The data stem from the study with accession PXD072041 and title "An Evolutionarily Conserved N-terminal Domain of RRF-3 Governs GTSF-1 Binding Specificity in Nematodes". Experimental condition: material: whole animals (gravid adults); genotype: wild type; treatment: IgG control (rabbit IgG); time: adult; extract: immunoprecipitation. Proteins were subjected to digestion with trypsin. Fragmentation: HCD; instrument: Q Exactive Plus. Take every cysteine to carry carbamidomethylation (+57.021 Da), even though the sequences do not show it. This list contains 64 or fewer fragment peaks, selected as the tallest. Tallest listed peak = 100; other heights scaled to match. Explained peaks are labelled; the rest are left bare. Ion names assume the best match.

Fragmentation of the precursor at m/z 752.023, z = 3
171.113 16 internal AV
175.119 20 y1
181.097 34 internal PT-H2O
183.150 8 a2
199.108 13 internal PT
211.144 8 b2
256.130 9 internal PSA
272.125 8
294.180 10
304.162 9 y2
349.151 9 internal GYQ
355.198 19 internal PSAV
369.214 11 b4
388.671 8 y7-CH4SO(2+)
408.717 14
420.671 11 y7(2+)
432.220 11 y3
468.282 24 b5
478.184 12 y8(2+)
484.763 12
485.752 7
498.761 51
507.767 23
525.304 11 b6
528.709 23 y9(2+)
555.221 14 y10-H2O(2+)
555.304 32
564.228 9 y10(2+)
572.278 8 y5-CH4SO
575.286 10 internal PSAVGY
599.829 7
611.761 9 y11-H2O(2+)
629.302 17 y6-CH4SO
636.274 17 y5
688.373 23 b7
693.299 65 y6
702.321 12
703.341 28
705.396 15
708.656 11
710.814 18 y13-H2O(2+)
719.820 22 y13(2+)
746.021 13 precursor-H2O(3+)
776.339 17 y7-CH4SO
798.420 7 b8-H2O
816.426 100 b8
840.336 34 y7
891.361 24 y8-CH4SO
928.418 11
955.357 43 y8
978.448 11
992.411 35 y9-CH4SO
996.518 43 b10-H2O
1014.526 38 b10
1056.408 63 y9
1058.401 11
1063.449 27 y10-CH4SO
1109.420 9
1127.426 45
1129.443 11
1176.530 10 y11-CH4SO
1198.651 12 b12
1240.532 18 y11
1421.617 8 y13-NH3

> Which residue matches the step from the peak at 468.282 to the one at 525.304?
Spacing 57.022 -> glycine (G), residue mass 57.021.

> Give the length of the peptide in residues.
Length: 21 residues.

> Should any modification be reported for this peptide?
Yes, it bears oxidation on M15 and oxidation on M18.

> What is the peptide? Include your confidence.
IPSAVGYQPTLATDM[Oxidation]GGM[Oxidation]QER [near certain]

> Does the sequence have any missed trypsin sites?
No site was missed.

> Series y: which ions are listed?
y1, y2, y3, y5, y6, y7, y8, y9, y10, y11 and y13.

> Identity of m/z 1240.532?
That's y11 at m/z 1240.532, in other words the last 11 residues (LATDMGGMQER), charge 1+.